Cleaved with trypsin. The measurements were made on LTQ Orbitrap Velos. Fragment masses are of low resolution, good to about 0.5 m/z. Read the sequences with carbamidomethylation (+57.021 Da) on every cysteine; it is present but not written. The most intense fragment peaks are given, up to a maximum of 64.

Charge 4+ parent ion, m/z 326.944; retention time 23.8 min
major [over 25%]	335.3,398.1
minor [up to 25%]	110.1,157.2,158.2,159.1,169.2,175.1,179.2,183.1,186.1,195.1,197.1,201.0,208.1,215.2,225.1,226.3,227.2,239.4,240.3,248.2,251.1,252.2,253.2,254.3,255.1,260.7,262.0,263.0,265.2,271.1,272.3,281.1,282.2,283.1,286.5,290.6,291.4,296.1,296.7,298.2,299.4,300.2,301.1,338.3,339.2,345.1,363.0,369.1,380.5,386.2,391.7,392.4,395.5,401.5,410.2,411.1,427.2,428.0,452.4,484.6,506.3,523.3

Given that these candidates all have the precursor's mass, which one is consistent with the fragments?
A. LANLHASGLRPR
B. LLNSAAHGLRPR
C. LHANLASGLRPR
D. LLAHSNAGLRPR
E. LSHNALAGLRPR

Answer: E

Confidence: 0.99
Matched peaks: {"imm. H": 110.1, "y1": 175.1, "b2": 201.0, "y6 2+": 335.3, "b3": 338.3, "y10 3+": 369.1, "y7 2+": 391.7, "y11 3+": 398.1, "y9 2+": 484.6, "b5": 523.3}